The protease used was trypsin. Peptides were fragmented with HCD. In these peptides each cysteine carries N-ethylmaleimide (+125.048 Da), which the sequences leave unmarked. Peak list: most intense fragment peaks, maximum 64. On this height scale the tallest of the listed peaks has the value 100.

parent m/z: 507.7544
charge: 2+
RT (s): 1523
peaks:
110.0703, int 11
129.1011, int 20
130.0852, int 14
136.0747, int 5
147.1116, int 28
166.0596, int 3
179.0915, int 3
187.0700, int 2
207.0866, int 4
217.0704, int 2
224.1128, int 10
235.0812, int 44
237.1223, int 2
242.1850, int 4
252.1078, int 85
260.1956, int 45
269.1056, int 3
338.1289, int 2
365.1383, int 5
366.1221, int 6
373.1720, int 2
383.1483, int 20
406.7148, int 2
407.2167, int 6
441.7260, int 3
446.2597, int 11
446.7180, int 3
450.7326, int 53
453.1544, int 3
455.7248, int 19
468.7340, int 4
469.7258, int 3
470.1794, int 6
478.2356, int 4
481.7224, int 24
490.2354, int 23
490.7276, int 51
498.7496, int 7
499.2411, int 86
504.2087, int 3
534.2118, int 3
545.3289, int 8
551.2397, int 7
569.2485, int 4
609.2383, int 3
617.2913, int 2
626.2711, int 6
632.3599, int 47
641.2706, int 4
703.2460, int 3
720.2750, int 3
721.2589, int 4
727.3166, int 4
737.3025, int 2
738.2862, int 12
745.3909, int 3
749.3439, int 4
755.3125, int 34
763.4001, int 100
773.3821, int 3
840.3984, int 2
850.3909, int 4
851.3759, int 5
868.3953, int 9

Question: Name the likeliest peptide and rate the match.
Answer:
1) NHMSVGELK - firm, 99%

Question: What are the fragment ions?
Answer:
m/z 147.1116: y1 +K
m/z 260.1956: y2 +L
m/z 446.2597: y4 +GE
m/z 545.3289: y5 +V
m/z 632.3599: y6 +S
m/z 763.4001: y7 +M
m/z 450.7326: y8^2 +H
m/z 252.1078: b2 +NH
m/z 383.1483: b3 +M
m/z 470.1794: b4 +S
m/z 569.2485: b5 +V
m/z 626.2711: b6 +G
m/z 755.3125: b7 +E
m/z 868.3953: b8 +L
m/z 129.1011: y1-H2O
m/z 130.0852: y1-NH3
m/z 242.1850: y2-H2O
m/z 745.3909: y7-H2O
m/z 441.7260: y8-H2O^2
m/z 235.0812: b2-NH3
m/z 365.1383: b3-H2O
m/z 366.1221: b3-NH3
m/z 453.1544: b4-NH3
m/z 551.2397: b5-H2O
m/z 609.2383: b6-NH3
m/z 737.3025: b7-H2O
m/z 738.2862: b7-NH3
m/z 850.3909: b8-H2O
m/z 851.3759: b8-NH3
m/z 224.1128: a2
m/z 727.3166: a7
m/z 840.3984: a8
m/z 498.7496: precursor-H2O^2
m/z 499.2411: precursor-NH3^2
m/z 187.0700: int(GE)
m/z 269.1056: int(HM)
m/z 373.1720: int(SVGE)
m/z 110.0703: imm(H)

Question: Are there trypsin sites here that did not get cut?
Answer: No, none.